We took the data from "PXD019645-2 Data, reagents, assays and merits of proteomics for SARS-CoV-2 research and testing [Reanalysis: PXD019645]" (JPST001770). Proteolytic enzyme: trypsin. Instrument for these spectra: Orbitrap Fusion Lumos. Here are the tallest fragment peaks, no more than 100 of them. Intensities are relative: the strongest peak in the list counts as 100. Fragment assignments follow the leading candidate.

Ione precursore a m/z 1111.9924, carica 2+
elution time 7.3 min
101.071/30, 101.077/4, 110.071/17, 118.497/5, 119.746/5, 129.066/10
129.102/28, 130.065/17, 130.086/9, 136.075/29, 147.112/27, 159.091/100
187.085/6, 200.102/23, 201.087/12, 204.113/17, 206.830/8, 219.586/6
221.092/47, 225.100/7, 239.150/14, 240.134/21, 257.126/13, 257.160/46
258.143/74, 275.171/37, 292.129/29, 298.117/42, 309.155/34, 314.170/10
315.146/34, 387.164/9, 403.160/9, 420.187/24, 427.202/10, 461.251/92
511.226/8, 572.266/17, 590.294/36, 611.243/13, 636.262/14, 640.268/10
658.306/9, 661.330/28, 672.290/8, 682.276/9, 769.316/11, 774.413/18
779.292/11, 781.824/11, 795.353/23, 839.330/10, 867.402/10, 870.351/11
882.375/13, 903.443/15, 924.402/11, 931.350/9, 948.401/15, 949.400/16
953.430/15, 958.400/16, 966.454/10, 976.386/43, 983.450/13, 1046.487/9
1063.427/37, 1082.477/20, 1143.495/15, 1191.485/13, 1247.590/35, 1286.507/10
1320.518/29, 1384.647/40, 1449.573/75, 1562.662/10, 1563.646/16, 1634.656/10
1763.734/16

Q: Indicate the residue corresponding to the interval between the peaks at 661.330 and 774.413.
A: Difference 113.083, in line with leucine or isoleucine (L/I) (residue mass 113.084).

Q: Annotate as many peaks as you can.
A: 101.071 (immonium Q); 110.071 (immonium H); 129.066 (internal-GA); 129.102 (y1-H2O); 130.086 (y1-NH3); 136.075 (immonium Y); 147.112 (y1); 159.091 (immonium W); 200.102 (internal-AQ); 201.087 (internal-AE); 221.092 (b2); 257.126 (internal-GAQ); 257.160 (y2-H2O); 258.143 (y2-NH3); 275.171 (y2); 292.129 (b3); 314.170 (internal-ELA); 315.146 (internal-WQ); 387.164 (internal-AEW); 403.160 (b4-NH3); 420.187 (b4); 461.251 (y3); 572.266 (y9-NH3++); 590.294 (y4); 661.330 (y5); 774.413 (y6); 781.824 (b14++); 839.330 (b8); 903.443 (y7); 948.401 (a9); 949.400 (a9 isotope); 976.386 (b9); 1063.427 (b10); 1191.485 (b11); 1247.590 (y10); 1320.518 (b12); 1384.647 (y11); 1449.573 (b13); 1562.662 (b14)

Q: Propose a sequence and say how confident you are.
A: YGAQC(+57.02)TSAHSQEELAEWQK - almost certain